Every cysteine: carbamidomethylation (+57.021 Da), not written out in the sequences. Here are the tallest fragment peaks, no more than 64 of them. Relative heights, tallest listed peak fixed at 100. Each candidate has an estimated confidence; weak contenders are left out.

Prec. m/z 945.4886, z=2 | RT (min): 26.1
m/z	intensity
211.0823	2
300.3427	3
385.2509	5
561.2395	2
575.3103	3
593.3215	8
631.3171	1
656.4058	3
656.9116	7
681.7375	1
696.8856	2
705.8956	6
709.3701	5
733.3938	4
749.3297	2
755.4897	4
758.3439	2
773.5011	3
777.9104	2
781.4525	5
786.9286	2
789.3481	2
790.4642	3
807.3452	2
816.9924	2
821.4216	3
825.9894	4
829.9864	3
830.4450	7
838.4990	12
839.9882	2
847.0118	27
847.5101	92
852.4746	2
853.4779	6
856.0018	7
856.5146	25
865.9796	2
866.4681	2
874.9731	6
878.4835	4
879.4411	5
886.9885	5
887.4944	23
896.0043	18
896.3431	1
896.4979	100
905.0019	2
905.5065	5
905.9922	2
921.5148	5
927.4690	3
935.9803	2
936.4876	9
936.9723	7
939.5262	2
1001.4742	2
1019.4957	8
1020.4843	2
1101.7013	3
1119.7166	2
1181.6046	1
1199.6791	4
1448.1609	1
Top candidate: ALQS[+79.9663]PK[+4.0251]R[+6.0201]PR[+6.0201]S[+79.9663]PGSNSK[+4.0251]
Probability: 0.80
Not ruled out: ALQS[+79.9663]PK[+4.0251]R[+6.0201]PR[+6.0201]SPGSNS[+79.9663]K[+4.0251] 0.10; another sequence or form 0.10
Localization is not certain.
Protein match: General transcription factor II-I (GTF2I, P78347) | Location: 665-680 | Organism: Homo sapiens
Peak annotations (top candidate):
593.3215	y6
1019.4957	y9
1181.6046	y10
705.8956	y12++
709.3701	b6
575.3103	y6-H2O
921.5148	y9-H3PO4
1001.4742	y9-H2O
656.9116	y12-H3PO4++
696.8856	y12-H2O++
773.5011	b7-H3PO4
853.4779	b7-H2O
1199.6791	b10-H3PO4
777.9104	b14-H3PO4++
821.4216	b15-H3PO4++
896.4979	parent-H3PO4++
936.4876	parent-H2O++
936.9723	parent-NH3++

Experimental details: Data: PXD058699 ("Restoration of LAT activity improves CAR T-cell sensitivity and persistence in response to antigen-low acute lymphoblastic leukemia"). The sample was taken from Homo sapiens. Conditions of this sample: strain: Jurkat (CD22BBz CAR clone) co-incubated with NALM6; material: cells; time: 15 min co-incubation; extract: phosphopeptides (TiO2 and Fe-NTA enrichment); fraction: high pH fraction 11. Proteins were subjected to digestion with trypsin. Mass spectrometer Q Exactive HF-X, fragmentation HCD.